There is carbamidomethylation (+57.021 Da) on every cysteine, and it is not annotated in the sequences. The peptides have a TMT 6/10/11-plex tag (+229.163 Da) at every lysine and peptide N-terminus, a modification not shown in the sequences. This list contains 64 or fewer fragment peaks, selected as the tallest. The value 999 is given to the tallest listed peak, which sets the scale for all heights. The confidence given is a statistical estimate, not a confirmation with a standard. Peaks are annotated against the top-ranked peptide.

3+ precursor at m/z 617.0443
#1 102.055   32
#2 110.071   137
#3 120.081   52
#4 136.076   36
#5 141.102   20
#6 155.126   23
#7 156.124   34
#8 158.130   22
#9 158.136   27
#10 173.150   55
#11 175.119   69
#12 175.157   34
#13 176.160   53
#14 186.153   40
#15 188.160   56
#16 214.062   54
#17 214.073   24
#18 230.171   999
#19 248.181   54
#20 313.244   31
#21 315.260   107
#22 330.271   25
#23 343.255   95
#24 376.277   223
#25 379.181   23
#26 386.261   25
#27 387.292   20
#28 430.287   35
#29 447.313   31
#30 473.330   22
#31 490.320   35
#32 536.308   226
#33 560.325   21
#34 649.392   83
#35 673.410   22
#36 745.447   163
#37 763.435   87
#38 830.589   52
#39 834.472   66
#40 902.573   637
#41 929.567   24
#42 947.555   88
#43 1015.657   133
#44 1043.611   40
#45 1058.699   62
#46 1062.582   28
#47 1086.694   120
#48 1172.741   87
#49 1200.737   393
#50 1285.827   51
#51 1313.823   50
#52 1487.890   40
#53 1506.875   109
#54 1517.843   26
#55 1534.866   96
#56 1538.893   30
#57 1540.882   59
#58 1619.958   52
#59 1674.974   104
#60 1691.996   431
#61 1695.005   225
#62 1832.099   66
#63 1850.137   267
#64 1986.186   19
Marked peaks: whole tag 230.171; b4 902.573; b7 1200.737; y2 536.308; y1 376.277; b5 1015.657; b6 1086.694; y9 1506.875; a1 315.260; b1 343.255; y6 947.555; a7 1172.741; y4 763.435; y3 649.392; y5 834.472; a6 1058.699; a8 1285.827; b8 1313.823; b2 430.287; y7 1062.582; internal-SKDL 673.410; internal-SKD 560.325
Putative IDs:
1) ISKDLANICK [0.99]
Chemical formula: C73[13C]12H148N17[15N]3O22S | Mass error: -0.0 ppm | Intensity explained: 58% | Bonds covered: 9 of 9 | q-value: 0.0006 | Neutral mass: 1848.111 Da | Residues the ladder does not order: none

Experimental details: Sample origin: Homo sapiens. Experimental condition: strain: iPSC line with NKX2-1 GFP and SFTPC tdTomato reporters; material: iPSC-derived alveolar epithelial type 2 cells; genotype: doxycycline-inducible KRAS G12D in AAVS1; extract: whole proteome; tmt mix: doxycycline vs vehicle. enzyme=trypsin. MS instrument: Q Exactive HF-X. Processing: isotope clusters collapsed and converted to charge 1; other peaks left as measured.